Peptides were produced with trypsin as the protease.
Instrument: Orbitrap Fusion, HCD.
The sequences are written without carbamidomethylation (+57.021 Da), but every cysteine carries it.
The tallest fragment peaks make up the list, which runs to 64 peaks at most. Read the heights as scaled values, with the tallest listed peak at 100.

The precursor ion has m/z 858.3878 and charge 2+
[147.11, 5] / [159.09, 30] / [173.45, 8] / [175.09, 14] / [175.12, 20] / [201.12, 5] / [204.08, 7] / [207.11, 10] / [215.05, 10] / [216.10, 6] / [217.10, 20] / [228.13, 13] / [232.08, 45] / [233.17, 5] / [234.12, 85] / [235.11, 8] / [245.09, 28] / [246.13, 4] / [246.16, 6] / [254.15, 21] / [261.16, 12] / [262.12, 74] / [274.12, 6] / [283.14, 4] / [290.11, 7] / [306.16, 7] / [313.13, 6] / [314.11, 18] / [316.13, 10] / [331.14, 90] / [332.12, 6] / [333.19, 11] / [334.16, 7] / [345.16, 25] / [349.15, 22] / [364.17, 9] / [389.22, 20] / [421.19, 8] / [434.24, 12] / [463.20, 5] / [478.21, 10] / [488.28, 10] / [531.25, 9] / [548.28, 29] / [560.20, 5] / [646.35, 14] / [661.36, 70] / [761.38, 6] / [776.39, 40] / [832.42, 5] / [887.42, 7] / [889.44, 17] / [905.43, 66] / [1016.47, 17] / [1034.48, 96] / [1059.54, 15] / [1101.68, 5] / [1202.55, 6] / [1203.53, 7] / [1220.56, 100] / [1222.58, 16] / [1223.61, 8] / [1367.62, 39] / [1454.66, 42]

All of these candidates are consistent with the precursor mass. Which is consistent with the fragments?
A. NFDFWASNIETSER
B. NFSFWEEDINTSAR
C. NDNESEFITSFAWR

Answer: B (NFSFWEEDINTSAR). Number of matched b and y ions: 3 for A, 14 for B and 2 for C.

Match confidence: 0.99
Matched peaks: 175.12 = y1; 246.16 = y2; 333.19 = y3; 434.24 = y4; 548.28 = y5; 661.36 = y6; 776.39 = y7; 905.43 = y8; 1034.48 = y9; 1220.56 = y10; 1367.62 = y11; 1454.66 = y12; 262.12 = b2; 349.15 = b3; 531.25 = y5-NH3; 887.42 = y8-H2O; 1016.47 = y9-H2O; 1202.55 = y10-H2O; 1203.53 = y10-NH3; 245.09 = b2-NH3; 331.14 = b3-H2O; 332.12 = b3-NH3; 478.21 = b4-H2O; 234.12 = a2; 207.11 = internal FS-CO; 216.10 = internal NT; 217.10 = internal FS-H2O; 228.13 = internal IN; 235.11 = internal FS; 306.16 = internal FW-CO; 316.13 = internal WE; 334.16 = internal FW; 421.19 = internal SFW; 463.20 = internal FWE; 560.20 = internal WEED; 159.09 = imm(W)